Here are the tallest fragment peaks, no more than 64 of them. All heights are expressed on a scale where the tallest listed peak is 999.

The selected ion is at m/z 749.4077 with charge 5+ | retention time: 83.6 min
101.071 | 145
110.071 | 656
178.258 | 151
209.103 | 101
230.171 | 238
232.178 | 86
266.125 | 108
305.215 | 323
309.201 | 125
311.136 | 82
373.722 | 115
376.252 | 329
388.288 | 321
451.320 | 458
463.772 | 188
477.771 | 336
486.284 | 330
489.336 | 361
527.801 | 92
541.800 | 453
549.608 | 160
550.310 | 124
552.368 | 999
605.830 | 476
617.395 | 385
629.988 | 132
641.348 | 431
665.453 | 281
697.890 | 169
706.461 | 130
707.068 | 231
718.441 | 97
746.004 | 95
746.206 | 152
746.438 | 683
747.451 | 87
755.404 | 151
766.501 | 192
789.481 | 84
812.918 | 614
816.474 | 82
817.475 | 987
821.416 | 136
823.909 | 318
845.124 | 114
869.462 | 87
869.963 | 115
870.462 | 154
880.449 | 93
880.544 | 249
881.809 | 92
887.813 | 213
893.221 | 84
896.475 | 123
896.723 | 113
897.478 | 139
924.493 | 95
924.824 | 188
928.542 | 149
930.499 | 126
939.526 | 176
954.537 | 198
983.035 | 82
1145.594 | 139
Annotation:
- 101.071: immonium Q
- 110.071: immonium H
- 209.103: internal-AH
- 266.125: internal-HQ
- 305.215: whole tag
- 376.252: b1+
- 451.320: y1+
- 477.771: b6++
- 489.336: b2+
- 541.800: b7++
- 552.368: y2+
- 605.830: b8++
- 617.395: b3+
- 641.348: b9++
- 665.453: y3+
- 697.890: b10++
- 706.461: y7++
- 707.068: y13+++
- 718.441: a4+
- 746.004: precursor-NH3^5
- 746.206: precursor-NH3^5 isotope
- 746.438: b4+
- 755.404: b11++
- 766.501: y4+
- 789.481: a5+
- 812.918: b12++
- 817.475: b5+
- 845.124: y17+++
- 869.462: b13++
- 869.963: b13++ isotope
- 870.462: b13++ 2nd isotope
- 880.544: y5+
- 887.813: y18+++
- 930.499: y19+++
- 939.526: y11++
- 954.537: b6+
Shortlist: {"[TMTpro]-ALQEAHQQALDDLQAEEDK[TMTpro]VNTLTK[TMTpro] plus a sodium ion in place of a proton (+21.982 Da), site not determined": 0.90}

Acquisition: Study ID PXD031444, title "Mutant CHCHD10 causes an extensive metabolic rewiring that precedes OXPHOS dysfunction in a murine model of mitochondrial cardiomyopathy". The origin of the sample is Mus musculus. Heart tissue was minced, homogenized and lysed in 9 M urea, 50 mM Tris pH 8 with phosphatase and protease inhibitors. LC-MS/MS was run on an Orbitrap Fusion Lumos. Recorded for this sample: material: heart. For digestion, trypsin was used. Spectra from Orbitrap Fusion Lumos, fragmentation method HCD.